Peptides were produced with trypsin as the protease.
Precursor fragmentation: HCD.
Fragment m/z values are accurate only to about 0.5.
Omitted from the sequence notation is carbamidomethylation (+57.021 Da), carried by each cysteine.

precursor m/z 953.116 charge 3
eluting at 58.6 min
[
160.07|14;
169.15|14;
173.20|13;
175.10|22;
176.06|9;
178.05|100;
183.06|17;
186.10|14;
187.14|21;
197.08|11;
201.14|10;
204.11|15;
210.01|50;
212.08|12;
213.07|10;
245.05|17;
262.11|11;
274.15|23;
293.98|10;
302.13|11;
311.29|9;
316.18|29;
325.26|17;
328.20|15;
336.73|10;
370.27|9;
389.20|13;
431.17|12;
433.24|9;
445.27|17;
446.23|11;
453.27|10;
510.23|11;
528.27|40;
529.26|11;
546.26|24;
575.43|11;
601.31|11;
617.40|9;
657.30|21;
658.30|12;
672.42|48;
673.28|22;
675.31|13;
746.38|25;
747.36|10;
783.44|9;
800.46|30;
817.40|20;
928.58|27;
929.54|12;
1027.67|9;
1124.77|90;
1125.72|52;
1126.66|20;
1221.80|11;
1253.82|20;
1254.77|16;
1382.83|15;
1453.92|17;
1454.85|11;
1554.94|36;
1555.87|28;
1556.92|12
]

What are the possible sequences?
[Acetyl]-SADETEAAASTQVTAEEPVQQPSVVDR
Match confidence: confident

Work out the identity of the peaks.
175.10 [y_1], 389.20 [y_3], 575.43 [y_5], 672.42 [y_6], 336.73 [y_6++], 800.46 [y_7], 928.58 [y_8], 1027.67 [y_9], 1124.77 [y_10], 1253.82 [y_11], 1382.83 [y_12], 1453.92 [y_13], 1554.94 [y_14], 201.14 [b_2], 316.18 [b_3], 445.27 [b_4], 546.26 [b_5], 675.31 [b_6], 746.38 [b_7], 817.40 [b_8], 783.44 [y_7-NH3], 528.27 [b_5-H2O], 657.30 [b_6-H2O], 173.20 [a_2], 529.26 [b_5-H2O isotope], 658.30 [b_6-H2O isotope], 673.28 [y_6 isotope], 747.36 [b_7 isotope], 929.54 [y_8 isotope], 1125.72 [y_10 isotope], 1254.77 [y_11 isotope], 1454.85 [y_13 isotope], 1555.87 [y_14 isotope]

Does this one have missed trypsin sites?
None.

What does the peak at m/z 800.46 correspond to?
At m/z 800.46: y_7, corresponding to the last 7 residues (QPSVVDR), charge 1+.

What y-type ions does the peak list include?
y1, y3, y5, y6, y7, y8, y9, y10, y11, y12, y13 and y14.